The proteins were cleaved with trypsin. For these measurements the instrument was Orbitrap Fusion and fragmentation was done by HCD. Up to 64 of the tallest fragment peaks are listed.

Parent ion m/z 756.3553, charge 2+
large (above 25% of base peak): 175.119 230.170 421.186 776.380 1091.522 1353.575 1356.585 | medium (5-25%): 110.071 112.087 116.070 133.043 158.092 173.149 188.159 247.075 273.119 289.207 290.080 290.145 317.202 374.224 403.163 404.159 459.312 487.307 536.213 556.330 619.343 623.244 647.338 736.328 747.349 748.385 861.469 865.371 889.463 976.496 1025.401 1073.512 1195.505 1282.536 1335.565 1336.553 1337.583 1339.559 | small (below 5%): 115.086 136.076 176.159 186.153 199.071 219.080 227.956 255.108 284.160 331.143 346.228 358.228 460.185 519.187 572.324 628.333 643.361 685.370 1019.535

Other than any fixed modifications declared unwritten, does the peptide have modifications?
Yes, the following: a TMT 6/10/11-plex tag on the N-terminus and carbamidomethylation on C4.

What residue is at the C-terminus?
Arginine (R)

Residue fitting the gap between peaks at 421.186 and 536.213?
The residue mass of aspartate (D) is 115.027, which matches the gap of 115.027.

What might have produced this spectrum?
(tmt)-SGLC(cam)ELSDMDR 99%

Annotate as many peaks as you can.
175.119 -> y1, 290.145 -> y2, 421.186 -> y3, 536.213 -> y4, 623.244 -> y5, 736.328 -> y6, 865.371 -> y7, 1025.401 -> y8, 1195.505 -> y10, 317.202 -> b1, 374.224 -> b2, 487.307 -> b3, 647.338 -> b4, 776.380 -> b5, 889.463 -> b6, 976.496 -> b7, 1091.522 -> b8, 1337.583 -> b10, 158.092 -> y1-NH3, 273.119 -> y2-NH3, 404.159 -> y3-NH3, 519.187 -> y4-NH3, 1073.512 -> b8-H2O, 289.207 -> a1, 346.228 -> a2, 459.312 -> a3, 619.343 -> a4, 748.385 -> a5, 861.469 -> a6, 747.349 -> precursor-H2O++, 219.080 -> int. DM-CO, 247.075 -> int. DM, 290.080 -> int. C(cam)E, 331.143 -> int. GLC(cam), 403.163 -> int. LC(cam)E, 460.185 -> int. GLC(cam)E, 112.087 -> Imm-R-NH3, 133.043 -> Imm-C(cam), 230.170 -> intact tag

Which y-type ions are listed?
y1, y2, y3, y4, y5, y6, y7, y8 and y10.